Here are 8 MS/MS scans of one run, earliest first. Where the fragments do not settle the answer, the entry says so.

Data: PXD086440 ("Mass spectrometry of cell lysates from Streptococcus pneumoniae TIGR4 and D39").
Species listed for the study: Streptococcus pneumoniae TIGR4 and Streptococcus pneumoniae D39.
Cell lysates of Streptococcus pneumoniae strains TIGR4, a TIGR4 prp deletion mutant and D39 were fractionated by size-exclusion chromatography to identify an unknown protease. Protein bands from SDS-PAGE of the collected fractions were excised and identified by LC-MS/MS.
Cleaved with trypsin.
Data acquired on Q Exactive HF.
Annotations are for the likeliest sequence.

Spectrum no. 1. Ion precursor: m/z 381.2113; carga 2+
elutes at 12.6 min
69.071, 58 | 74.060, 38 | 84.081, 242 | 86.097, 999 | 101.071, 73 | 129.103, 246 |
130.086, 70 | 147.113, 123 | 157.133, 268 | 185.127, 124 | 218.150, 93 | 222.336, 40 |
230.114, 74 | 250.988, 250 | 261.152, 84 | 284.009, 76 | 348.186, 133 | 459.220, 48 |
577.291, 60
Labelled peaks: imm. T at 74.060; imm. K-NH3 at 84.081; imm. L/I at 86.097; imm. Q at 101.071; y1-H2O at 129.103; y1-NH3 at 130.086; y1 at 147.113; a2 at 157.133; b2 at 185.127; y4-NH3++ at 230.114; y2 at 261.152; y3 at 348.186; y4-NH3 at 459.220; y5 at 577.291
Peptide matches:
1) IATQSNK | almost certain
Molecular formula: C31H56N10O12
Calculated monoisotopic mass: 760.4079 Da
Error: +0.2 ppm
Intensity explained: 83%
Source protein: Aminopeptidase PepS (pepS, A0A0H2ZQA9)

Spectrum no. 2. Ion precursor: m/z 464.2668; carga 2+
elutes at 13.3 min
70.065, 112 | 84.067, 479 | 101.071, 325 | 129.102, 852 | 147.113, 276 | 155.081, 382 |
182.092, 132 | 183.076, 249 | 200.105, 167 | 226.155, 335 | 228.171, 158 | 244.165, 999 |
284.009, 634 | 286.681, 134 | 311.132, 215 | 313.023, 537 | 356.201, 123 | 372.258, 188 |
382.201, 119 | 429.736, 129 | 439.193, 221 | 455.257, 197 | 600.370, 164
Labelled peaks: imm. P at 70.065; a1 at 101.071; y1-H2O at 129.102; y1 at 147.113; b2-H2O at 182.092; b2-NH3 at 183.076; b2 at 200.105; y2-H2O at 226.155; int VK at 228.171; y2 at 244.165; b3-NH3 at 311.132; y6-NH3++ at 356.201; y3 at 372.258; b4-H2O at 439.193; p-H2O++ at 455.257; y5 at 600.370
Peptide matches:
1) QAQEVKPK | almost certain
Molecular formula: C40H70N12O13
Calculated monoisotopic mass: 926.5185 Da
Error: +0.6 ppm
Intensity explained: 66%
Source protein: Serine hydroxymethyltransferase (glyA, Q04KR0)

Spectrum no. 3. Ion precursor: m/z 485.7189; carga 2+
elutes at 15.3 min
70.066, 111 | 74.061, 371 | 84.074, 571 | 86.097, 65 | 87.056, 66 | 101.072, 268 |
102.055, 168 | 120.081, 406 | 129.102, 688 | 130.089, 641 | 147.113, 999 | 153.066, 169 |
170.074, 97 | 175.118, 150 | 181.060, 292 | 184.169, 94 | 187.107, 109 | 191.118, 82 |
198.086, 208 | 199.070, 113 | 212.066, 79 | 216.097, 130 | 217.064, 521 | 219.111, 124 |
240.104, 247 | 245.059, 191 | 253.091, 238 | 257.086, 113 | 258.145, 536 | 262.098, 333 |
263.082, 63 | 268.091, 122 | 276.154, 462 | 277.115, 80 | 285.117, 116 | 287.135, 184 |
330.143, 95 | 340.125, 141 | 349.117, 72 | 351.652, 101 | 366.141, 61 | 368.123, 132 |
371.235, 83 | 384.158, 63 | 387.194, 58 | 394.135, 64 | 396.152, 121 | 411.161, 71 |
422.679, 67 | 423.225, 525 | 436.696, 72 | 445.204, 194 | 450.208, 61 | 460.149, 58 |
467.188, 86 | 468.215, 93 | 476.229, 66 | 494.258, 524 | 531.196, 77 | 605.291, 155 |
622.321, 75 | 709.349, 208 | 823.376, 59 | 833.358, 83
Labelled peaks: imm. N at 87.056; imm. Q at 101.072; imm. E at 102.055; imm. F at 120.081; y1-H2O at 129.102; y1 at 147.113; b2-CH4SO at 198.086; b2-NH3 at 245.059; y2-H2O at 258.145; y2 at 276.154; b3-CH4SO at 285.117; int SQA at 287.135; int NSQ at 330.143; b3 at 349.117; y3 at 423.225; b4-NH3 at 460.149; y4 at 494.258; b5-NH3 at 531.196; y5-NH3 at 605.291; y5 at 622.321; y6 at 709.349
Peptide matches:
1) M(ox)NSQAFEK | almost certain
Molecular formula: C40H63N11O15S
Calculated monoisotopic mass: 969.4226 Da
Error: +0.7 ppm
Intensity explained: 48%
Source protein: Arginine--tRNA ligase (argS, Q04I94)

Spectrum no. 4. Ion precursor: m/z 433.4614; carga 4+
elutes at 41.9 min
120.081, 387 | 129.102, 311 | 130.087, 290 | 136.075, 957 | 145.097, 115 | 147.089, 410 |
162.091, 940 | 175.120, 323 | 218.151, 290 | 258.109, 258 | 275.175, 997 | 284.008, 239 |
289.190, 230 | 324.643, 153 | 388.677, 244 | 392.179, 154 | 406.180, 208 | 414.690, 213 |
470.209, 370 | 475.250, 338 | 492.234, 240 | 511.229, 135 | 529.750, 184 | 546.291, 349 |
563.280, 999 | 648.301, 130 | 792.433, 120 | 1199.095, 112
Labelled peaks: imm. F at 120.081; y1-H2O at 129.102; y1-NH3 at 130.087; imm. Y at 136.075; y3++ at 145.097; y2 at 218.151; int AGE at 258.109; y3 at 289.190; b8++ at 406.180; b9++ at 470.209; y5 at 475.250; y6 at 546.291; b13-H2O++ at 648.301; y8 at 792.433
Peptide matches:
1) YGAHGTSHQFVAGEAAK | highly likely
Molecular formula: C76H111N23O24
Calculated monoisotopic mass: 1729.8172 Da
Error: -0.4 ppm
Intensity explained: 45%
Source protein: Acetate kinase (ackA, Q04IC8)

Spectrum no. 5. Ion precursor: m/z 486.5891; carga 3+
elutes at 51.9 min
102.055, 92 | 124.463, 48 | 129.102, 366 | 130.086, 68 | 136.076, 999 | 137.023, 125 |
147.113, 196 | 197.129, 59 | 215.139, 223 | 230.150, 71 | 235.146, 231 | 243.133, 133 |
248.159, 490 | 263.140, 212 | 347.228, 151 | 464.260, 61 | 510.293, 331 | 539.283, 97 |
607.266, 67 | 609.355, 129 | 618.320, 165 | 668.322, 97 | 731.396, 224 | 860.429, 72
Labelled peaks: a1 at 102.055; y1-H2O at 129.102; y1-NH3 at 130.086; imm. Y at 136.076; y1 at 147.113; a2 at 215.139; y2-H2O at 230.150; b2 at 243.133; y2 at 248.159; int YV at 263.140; y3 at 347.228; y4 at 510.293; b5-H2O at 539.283; y5 at 609.355; b6-H2O at 668.322
Peptide matches:
1) EIKGEEYVYVTK | almost certain
Molecular formula: C67H104N14O22
Calculated monoisotopic mass: 1456.7450 Da
Error: +0.3 ppm
Intensity explained: 78%
Source protein: Glycine--tRNA ligase beta subunit (glyS, Q04JM8)

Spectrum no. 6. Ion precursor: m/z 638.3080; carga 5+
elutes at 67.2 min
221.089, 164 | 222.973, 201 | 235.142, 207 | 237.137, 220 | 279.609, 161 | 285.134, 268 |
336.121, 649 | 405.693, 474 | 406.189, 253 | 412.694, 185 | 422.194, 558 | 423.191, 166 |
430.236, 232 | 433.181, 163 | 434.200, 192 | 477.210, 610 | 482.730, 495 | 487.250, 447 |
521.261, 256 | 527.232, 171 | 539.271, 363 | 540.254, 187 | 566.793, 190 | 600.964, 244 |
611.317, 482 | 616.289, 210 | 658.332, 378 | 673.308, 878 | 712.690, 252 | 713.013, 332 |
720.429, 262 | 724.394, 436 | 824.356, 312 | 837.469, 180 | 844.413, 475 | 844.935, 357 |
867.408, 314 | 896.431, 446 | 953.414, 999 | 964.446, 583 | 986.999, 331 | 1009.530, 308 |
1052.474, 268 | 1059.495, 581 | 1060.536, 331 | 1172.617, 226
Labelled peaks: int HV at 237.137; b2 at 285.134; int YGD at 336.121; y8++ at 405.693; b7++ at 412.694; b3 at 422.194; y4 at 430.236; y9++ at 434.200; b8++ at 477.210; y10++ at 482.730; y5 at 487.250; b4 at 521.261; y11++ at 539.271; int PLRED at 611.317; y6 at 616.289; y19+++ at 658.332; y7 at 673.308; y20+++ at 712.690; b7 at 824.356; y16++ at 844.413; y9 at 867.408; b8 at 953.414; y10 at 964.446; y19++ at 986.999; b9 at 1052.474
Peptide matches:
1) FHHVSTDEVYGDLPLREDLPGHGEGPGEK | almost certain
Molecular formula: C140H207N39O47
Calculated monoisotopic mass: 3186.5007 Da
Error: +0.9 ppm
Intensity explained: 65%
Source protein: dTDP-glucose 4,6-dehydratase (cps2N, Q04MA3)

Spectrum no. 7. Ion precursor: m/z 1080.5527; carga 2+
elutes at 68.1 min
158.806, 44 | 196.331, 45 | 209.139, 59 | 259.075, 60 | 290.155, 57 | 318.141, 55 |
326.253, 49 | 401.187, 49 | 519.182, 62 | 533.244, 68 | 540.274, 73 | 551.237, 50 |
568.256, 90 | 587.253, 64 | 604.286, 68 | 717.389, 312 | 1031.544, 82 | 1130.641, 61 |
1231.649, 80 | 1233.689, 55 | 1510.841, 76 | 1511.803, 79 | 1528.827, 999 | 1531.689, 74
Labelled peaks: b5 at 519.182; y7 at 717.389; y10 at 1031.544; y12 at 1231.649; y15-H2O at 1510.841; y15-NH3 at 1511.803; y15 at 1528.827
Peptide matches:
1) ANEM(ox)GIPSLTVTNVPGSTLSR | highly likely
Molecular formula: C90H154N26O33S
Calculated monoisotopic mass: 2159.0892 Da
Error: +0.7 ppm
Intensity explained: 62%
Source protein: Glutamine--fructose-6-phosphate aminotransferase [isomerizing] (glmS, Q97SQ9)

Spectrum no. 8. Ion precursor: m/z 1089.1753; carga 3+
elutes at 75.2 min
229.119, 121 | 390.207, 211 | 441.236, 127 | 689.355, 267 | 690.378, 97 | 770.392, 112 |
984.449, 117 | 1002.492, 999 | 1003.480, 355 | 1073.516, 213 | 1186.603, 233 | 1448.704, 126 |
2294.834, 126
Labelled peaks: b2 at 229.119; y3 at 390.207; int PTLE at 441.236; y6 at 689.355; y9 at 1002.492; y10 at 1073.516; y11 at 1186.603; y13 at 1448.704
Peptide matches:
1) LDENGDPTLEVNDKGGYFDLAPTDLADNTR | about even